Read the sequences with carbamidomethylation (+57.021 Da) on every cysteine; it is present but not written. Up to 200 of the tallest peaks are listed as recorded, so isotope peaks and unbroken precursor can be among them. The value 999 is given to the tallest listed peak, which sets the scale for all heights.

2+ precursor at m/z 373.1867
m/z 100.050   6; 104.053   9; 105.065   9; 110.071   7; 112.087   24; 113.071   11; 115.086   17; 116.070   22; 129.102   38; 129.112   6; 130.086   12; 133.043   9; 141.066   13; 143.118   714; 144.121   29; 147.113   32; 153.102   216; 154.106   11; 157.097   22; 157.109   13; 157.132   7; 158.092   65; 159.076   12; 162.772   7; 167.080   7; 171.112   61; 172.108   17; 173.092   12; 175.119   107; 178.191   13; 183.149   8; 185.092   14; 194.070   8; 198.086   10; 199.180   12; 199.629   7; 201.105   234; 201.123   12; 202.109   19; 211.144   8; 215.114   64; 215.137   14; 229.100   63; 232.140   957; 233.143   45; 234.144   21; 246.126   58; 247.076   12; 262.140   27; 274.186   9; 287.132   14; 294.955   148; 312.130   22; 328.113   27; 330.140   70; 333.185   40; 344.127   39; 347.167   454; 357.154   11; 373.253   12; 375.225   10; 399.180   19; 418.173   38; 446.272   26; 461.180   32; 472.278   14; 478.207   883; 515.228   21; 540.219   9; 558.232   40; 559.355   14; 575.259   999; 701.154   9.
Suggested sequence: GLPMDGR
Assignment confidence: 98%
Modified residues: none
Elemental formula: C30H52N10O10S
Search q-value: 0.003
Precursor neutral mass: 744.359 Da
Order not shown by the fragments: G1-L2
Ion assignments: 175.119 = y(1) | 232.140 = y(2) | 347.167 = y(3) | 478.207 = y(4) | 575.259 = y(5) | 171.112 = b(2) | 157.109 = y(1)-H2O | 158.092 = y(1)-NH3 | 215.114 = y(2)-NH3 | 330.140 = y(3)-NH3 | 461.180 = y(4)-NH3 | 558.232 = y(5)-NH3 | 153.102 = b(2)-H2O | 143.118 = a(2) | 183.149 = int LP-CO | 201.105 = int PM-CO | 211.144 = int LP | 229.100 = int PM | 247.076 = int MD | 344.127 = int PMD | 104.053 = M immonium | 112.087 = R-NH3 immonium | 129.112 = R immonium | 144.121 = a(2) iso1 | 154.106 = b(2)-H2O iso1 | 202.109 = int PM-CO iso1 | 233.143 = y(2) iso1

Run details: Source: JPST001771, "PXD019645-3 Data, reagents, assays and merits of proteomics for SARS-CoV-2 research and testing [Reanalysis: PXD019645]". Recorded for this sample: material: cells. Peptides were produced with trypsin as the protease. MS used: Orbitrap Fusion Lumos.